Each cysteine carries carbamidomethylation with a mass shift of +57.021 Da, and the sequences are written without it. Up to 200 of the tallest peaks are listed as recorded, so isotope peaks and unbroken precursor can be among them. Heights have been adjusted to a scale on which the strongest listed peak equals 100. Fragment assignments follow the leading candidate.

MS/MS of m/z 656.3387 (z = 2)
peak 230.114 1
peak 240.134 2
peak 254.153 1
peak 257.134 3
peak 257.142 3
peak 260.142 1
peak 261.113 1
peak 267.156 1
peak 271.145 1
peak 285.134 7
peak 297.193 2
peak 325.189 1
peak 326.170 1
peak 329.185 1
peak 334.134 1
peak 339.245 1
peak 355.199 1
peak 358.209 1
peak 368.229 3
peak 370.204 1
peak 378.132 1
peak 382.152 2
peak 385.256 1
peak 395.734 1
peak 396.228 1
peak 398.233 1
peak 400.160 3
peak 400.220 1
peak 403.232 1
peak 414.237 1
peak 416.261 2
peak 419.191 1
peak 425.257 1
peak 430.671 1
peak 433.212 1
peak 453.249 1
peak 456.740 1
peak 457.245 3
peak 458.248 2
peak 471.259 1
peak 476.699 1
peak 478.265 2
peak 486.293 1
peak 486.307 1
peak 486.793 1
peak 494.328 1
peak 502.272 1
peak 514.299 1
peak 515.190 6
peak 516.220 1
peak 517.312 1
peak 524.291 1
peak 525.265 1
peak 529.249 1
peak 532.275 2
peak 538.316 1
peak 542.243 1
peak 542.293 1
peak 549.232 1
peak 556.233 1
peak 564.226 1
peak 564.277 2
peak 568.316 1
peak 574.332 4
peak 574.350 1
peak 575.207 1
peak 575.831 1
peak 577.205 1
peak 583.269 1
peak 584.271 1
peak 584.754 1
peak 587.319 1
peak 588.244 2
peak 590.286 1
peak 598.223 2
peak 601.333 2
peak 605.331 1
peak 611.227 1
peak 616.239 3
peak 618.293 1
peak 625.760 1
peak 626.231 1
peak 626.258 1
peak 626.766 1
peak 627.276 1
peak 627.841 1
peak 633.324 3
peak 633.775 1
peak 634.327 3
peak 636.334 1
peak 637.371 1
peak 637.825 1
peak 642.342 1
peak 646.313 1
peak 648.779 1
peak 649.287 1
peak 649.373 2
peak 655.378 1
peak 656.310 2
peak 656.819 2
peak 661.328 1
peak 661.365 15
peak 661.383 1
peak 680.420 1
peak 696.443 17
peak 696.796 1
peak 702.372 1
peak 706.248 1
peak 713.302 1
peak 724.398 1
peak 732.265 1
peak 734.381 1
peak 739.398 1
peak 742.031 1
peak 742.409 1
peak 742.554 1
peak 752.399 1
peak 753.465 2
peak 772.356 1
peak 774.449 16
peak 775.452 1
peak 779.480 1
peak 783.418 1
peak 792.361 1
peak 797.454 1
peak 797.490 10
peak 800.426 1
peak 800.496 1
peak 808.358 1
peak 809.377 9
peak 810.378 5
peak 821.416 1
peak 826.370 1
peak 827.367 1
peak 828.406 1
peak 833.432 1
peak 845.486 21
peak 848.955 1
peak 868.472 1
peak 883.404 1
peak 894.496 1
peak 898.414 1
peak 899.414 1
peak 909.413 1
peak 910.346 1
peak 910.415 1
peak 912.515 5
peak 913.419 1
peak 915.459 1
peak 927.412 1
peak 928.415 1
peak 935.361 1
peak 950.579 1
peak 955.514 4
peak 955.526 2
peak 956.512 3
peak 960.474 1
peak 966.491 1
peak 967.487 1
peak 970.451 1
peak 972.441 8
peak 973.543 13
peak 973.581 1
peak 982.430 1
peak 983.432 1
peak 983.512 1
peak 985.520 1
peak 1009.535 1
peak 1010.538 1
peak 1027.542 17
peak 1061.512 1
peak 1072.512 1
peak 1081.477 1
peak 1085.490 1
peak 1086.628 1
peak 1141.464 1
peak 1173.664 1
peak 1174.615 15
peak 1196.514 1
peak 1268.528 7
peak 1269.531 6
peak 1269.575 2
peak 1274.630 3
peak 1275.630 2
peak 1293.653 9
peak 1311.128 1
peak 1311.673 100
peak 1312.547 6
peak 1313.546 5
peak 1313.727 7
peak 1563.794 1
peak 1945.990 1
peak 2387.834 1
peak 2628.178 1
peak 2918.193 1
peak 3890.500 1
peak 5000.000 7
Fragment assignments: y(3) +PLR at 385.256, y(4) +T at 486.307, y(6) +PL at 696.443, y(7) +T at 797.490, y(8) +D at 912.515, y(9) +D at 1027.542, y(10) +F at 1174.615, b(2) +HF at 285.134, b(3) +D at 400.160, b(4) +D at 515.190, b(5) +T at 616.239, b(6) +P at 713.302, b(7) +L at 826.370, b(8) +T at 927.412, y(3)-NH3 at 368.229, y(7)-H2O at 779.480, y(8)-H2O at 894.496, y(9)-H2O at 1009.535, b(3)-H2O at 382.152, b(5)-H2O at 598.223, b(7)-H2O at 808.358, b(8)-H2O at 909.413, a(2) at 257.142, a(5) at 588.244, parent at 1311.673, internal FDD at 378.132, b(8)-H2O iso1 at 910.415, b(8) iso1 at 928.415, y(9)-H2O iso1 at 1010.538
First choice: HFDDTPLTPLR
How sure: near certain, 99%
Mods: none; Mass error: +0.7 ppm; Explained intensity: 42%

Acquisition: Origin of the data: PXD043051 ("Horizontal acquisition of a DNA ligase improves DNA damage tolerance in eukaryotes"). Material from Adineta vaga was analysed. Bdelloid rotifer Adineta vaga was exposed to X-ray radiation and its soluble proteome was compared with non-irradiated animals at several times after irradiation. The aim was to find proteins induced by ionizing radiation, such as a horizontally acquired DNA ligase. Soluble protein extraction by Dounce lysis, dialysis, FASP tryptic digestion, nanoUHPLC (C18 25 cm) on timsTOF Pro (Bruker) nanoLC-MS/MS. Experimental condition: material: whole animal soluble protein extract. Proteins were cut into peptides with trypsin. Acquisition instrument: timsTOF Pro.